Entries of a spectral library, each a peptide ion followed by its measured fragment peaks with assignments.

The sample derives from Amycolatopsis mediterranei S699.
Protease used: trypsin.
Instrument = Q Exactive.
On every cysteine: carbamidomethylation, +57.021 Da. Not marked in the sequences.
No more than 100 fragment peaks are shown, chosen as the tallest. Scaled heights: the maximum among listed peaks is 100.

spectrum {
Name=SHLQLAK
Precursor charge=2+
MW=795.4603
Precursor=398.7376
86.10 ... 100 [Imm-L/I];
225.10 ... 89 [b2];
129.10 ... 74 [y1-18];
72.08 ... 59;
147.11 ... 57 [y1];
572.38 ... 54 [y5];
84.08 ... 48 [Imm-K-17];
130.09 ... 46 [y1-17];
110.07 ... 45 [Imm-H];
466.24 ... 41 [b4];
355.22 ... 41 [y6^2];
154.09 ... 40;
70.07 ... 38;
218.15 ... 37 [y2];
288.19 ... 27;
197.13 ... 27;
175.12 ... 26;
84.04 ... 21 [Imm-Q-17];
208.07 ... 21;
338.18 ... 21 [b3];
155.08 ... 20;
579.32 ... 19 [b5];
157.13 ... 18 [internal LA-28];
242.15 ... 18 [internal LQ];
499.30 ... 17;
613.32 ... 17;
171.15 ... 16;
185.13 ... 15 [internal LA];
197.10 ... 15 [a2];
331.23 ... 15 [y3];
498.28 ... 9;
102.06 ... 9;
172.10 ... 9;
208.88 ... 9;
74.06 ... 9;
242.66 ... 8;
597.31 ... 8;
120.08 ... 8;
379.25 ... 8;
208.91 ... 8;
249.64 ... 8;
482.28 ... 7;
166.06 ... 7;
319.20 ... 7;
143.12 ... 7;
231.11 ... 7;
246.13 ... 7;
263.16 ... 6;
251.15 ... 6 [internal HL];
311.69 ... 6;
459.29 ... 6 [y4];
195.09 ... 6;
167.09 ... 6;
115.09 ... 6;
307.15 ... 6;
442.26 ... 5 [y4-17];
158.09 ... 5;
183.08 ... 5;
178.05 ... 5;
485.28 ... 5;
136.08 ... 5;
171.11 ... 5;
138.07 ... 5;
260.57 ... 5;
101.07 ... 4 [Imm-Q]
}
Certainty: confident, 99%

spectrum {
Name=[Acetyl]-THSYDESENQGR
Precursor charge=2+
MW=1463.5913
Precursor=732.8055
1184.48 ... 100 [y10];
110.07 ... 78 [Imm-H];
1097.44 ... 63 [y9];
661.28 ... 62 [y11^2];
208.34 ... 57;
281.12 ... 47 [b2];
934.38 ... 44 [y8];
368.16 ... 41 [b3];
723.80 ... 36 [parent-18^2];
263.11 ... 35 [b2-18];
652.27 ... 19 [y11-18^2];
819.36 ... 17 [y7];
701.78 ... 13;
690.32 ... 12 [y6];
715.33 ... 11;
225.10 ... 11 [internal HS];
350.14 ... 11 [b3-18];
340.16 ... 10 [a3]
}
Certainty: confident, 99%

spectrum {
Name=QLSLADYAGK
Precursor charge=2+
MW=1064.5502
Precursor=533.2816
201.12 ... 100;
86.10 ... 98 [Imm-L/I];
311.13 ... 48;
178.05 ... 31;
795.37 ... 29;
838.47 ... 29;
129.10 ... 26 [y1-18];
951.46 ... 23;
624.30 ... 22 [y6];
315.20 ... 21;
682.37 ... 21;
824.42 ... 20 [y8];
144.08 ... 17;
147.11 ... 17 [y1];
151.07 ... 17;
197.13 ... 16;
524.28 ... 16 [parent-18^2];
229.12 ... 16;
84.08 ... 15 [Imm-K-17];
286.14 ... 15;
344.10 ... 14;
204.13 ... 13 [y2];
171.11 ... 13;
214.15 ... 12 [a2];
470.17 ... 11;
794.36 ... 10;
194.03 ... 10;
196.14 ... 10;
438.23 ... 9 [y4];
160.04 ... 9;
553.26 ... 9 [y5];
120.08 ... 9;
92.02 ... 9;
110.07 ... 9;
173.13 ... 9;
210.02 ... 9;
136.08 ... 8 [Imm-Y];
169.09 ... 8;
130.09 ... 8 [y1-17];
183.11 ... 8;
141.10 ... 8;
894.43 ... 8;
680.34 ... 8;
952.45 ... 7;
679.34 ... 7;
143.12 ... 7;
84.04 ... 7 [Imm-Q-17];
275.17 ... 7 [y3];
581.27 ... 6;
295.15 ... 6;
167.05 ... 6;
333.21 ... 6;
234.14 ... 6;
350.17 ... 6;
85.01 ... 6;
187.11 ... 6 [y2-17];
169.13 ... 6;
175.12 ... 6;
135.08 ... 6;
610.32 ... 6 [b6-18];
466.25 ... 6;
580.27 ... 5;
781.44 ... 5;
176.02 ... 5;
180.05 ... 5;
101.07 ... 5 [a1];
465.25 ... 5;
224.14 ... 5 [b2-18];
277.14 ... 5;
842.51 ... 5;
186.12 ... 5 [y2-18];
208.25 ... 4;
225.12 ... 3 [b2-17];
737.38 ... 3 [y7];
74.06 ... 3;
583.82 ... 3;
632.34 ... 3;
646.28 ... 3;
432.28 ... 3;
155.08 ... 3;
421.90 ... 3;
488.25 ... 3;
379.23 ... 3;
950.46 ... 3;
506.26 ... 3;
115.02 ... 3;
208.27 ... 3;
662.38 ... 3;
602.31 ... 3;
242.15 ... 3 [b2];
608.30 ... 2;
949.49 ... 2;
457.27 ... 2;
129.07 ... 2;
223.11 ... 2;
247.11 ... 2;
88.04 ... 2 [Imm-D];
663.30 ... 2;
401.22 ... 2;
251.10 ... 2
}
Certainty: confident, 99%

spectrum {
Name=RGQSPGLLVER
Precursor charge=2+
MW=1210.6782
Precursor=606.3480
597.83 ... 100 [parent-17^2];
175.12 ... 98 [y1];
86.10 ... 73 [Imm-L/I];
347.17 ... 61;
178.05 ... 54;
699.35 ... 48;
129.10 ... 46;
185.16 ... 38;
802.44 ... 37;
276.13 ... 36;
260.20 ... 35;
466.57 ... 31;
1037.57 ... 30 [b10];
432.26 ... 29;
84.08 ... 25;
147.11 ... 23;
809.46 ... 22 [b8];
1055.57 ... 19;
319.18 ... 19;
696.38 ... 18 [b7];
507.79 ... 17;
120.08 ... 17;
503.26 ... 17;
331.23 ... 17;
311.11 ... 16;
460.25 ... 16;
783.47 ... 15 [y7];
1014.59 ... 15;
1009.57 ... 15 [a10];
460.57 ... 14;
209.06 ... 14;
158.09 ... 14 [y1-17];
740.39 ... 14;
173.09 ... 14;
210.03 ... 14;
157.11 ... 13 [y1-18];
820.38 ... 12;
213.16 ... 12;
908.53 ... 12 [b9];
454.57 ... 12;
690.35 ... 11;
903.49 ... 11;
287.13 ... 10 [y2-17];
604.32 ... 10;
102.06 ... 10 [Imm-E];
386.20 ... 10 [y3-17];
705.35 ... 10;
110.07 ... 9;
690.84 ... 9;
183.15 ... 9;
602.12 ... 6;
130.09 ... 6;
1152.62 ... 6;
84.04 ... 5 [Imm-E-18];
287.17 ... 5;
610.63 ... 5;
101.07 ... 5 [Imm-Q];
1041.50 ... 5;
228.17 ... 5;
229.12 ... 5;
389.22 ... 5;
870.50 ... 5 [y8];
155.08 ... 5;
211.14 ... 5;
269.12 ... 5;
589.34 ... 5;
186.09 ... 5;
201.09 ... 5;
197.13 ... 5;
415.23 ... 4;
650.83 ... 4;
544.32 ... 4;
557.76 ... 4;
112.09 ... 4 [Imm-R-17];
816.48 ... 4;
693.36 ... 4;
199.11 ... 4;
485.24 ... 4;
311.21 ... 4;
145.10 ... 4;
703.40 ... 4;
344.20 ... 4;
597.34 ... 4 [parent-18^2];
159.08 ... 4;
242.19 ... 4;
917.53 ... 4;
129.11 ... 4 [a1];
242.15 ... 4;
219.11 ... 4;
602.61 ... 4;
115.09 ... 4;
201.12 ... 4;
1170.54 ... 4;
585.35 ... 3;
781.47 ... 3 [a8];
215.14 ... 3;
591.34 ... 3;
429.22 ... 3 [b4];
276.17 ... 3;
143.12 ... 3
}
Certainty: confident, 99%